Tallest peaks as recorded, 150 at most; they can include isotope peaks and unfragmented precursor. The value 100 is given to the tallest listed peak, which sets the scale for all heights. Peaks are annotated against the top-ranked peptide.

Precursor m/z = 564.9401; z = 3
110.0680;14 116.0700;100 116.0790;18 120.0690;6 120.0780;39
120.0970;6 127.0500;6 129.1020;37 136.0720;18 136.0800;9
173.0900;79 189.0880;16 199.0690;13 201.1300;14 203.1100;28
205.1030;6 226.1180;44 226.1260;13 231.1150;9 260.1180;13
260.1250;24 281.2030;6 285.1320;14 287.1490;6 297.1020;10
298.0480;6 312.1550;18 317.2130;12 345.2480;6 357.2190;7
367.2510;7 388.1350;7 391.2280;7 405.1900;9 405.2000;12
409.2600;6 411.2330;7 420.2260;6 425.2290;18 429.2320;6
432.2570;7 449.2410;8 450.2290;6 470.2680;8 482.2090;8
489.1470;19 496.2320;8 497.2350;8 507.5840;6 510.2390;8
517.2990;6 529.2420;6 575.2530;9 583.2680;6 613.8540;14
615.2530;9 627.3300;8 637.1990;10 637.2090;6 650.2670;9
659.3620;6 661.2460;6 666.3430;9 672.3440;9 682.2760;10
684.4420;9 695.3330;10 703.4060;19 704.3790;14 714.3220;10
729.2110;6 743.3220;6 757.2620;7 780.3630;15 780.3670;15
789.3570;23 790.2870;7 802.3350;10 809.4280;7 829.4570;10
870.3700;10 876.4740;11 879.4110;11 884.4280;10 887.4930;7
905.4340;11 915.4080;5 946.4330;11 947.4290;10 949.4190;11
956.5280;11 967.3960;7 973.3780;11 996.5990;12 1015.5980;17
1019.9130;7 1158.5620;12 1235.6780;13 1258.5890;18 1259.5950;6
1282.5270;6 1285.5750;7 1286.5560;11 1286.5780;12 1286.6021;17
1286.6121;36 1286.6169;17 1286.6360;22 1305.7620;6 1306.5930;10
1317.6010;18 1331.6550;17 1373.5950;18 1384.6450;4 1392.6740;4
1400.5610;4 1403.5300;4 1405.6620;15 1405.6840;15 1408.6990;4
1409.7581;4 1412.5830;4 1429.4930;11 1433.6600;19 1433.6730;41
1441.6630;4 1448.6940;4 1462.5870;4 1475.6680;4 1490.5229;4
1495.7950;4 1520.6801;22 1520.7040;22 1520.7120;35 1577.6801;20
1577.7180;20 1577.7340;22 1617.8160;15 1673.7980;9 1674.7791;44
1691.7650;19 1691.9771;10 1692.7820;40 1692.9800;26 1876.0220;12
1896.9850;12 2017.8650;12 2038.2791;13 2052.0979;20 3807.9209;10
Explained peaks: 116.0700 y1, 173.0900 y2, 260.1250 y3, 650.2670 y6, 1577.7340 y14, 357.2190 b3, 287.1490 b5++, 672.3440 b6, 809.4280 b7, 405.2000 b7++, 1158.5620 b10, 1286.6021 b11, 1433.6730 b12, 1520.7040 b13, 1577.7180 b14, 789.3570 b14++, 780.3670 y14-H2O++, 226.1180 b2-H2O, 780.3630 b14-H2O++, 1258.5890 a11, 1405.6620 a12, 1692.7820 parent, 429.2320 int(IESV), 110.0680 immonium H, 120.0780 immonium F, 1259.5950 a11 13C
Ranked matches:
1. DKIESVHFSDQFSGP - 99%
Theoretical neutral mass: 1691.7791 Da; Explained intensity: 31%; Bonds covered: 11 of 14; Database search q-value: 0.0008; Organism: Homo sapiens; Observed mass: 1691.798 Da

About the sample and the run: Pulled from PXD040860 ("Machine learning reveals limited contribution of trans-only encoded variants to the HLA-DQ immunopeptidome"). Organism of origin: Homo sapiens. Conditions of this sample: run type: fraction series; strain: IHW09061; material: HLA-homozygous B lymphoblastoid cells; medium: RPMI with 15% fetal bovine serum and sodium pyruvate; extract: HLA-DQ-bound peptides (SPVL3 antibody affinity eluate); fraction: RP-HPLC fraction 21. Protease treatment was omitted before the peptides were measured. Measured on TripleTOF 5600.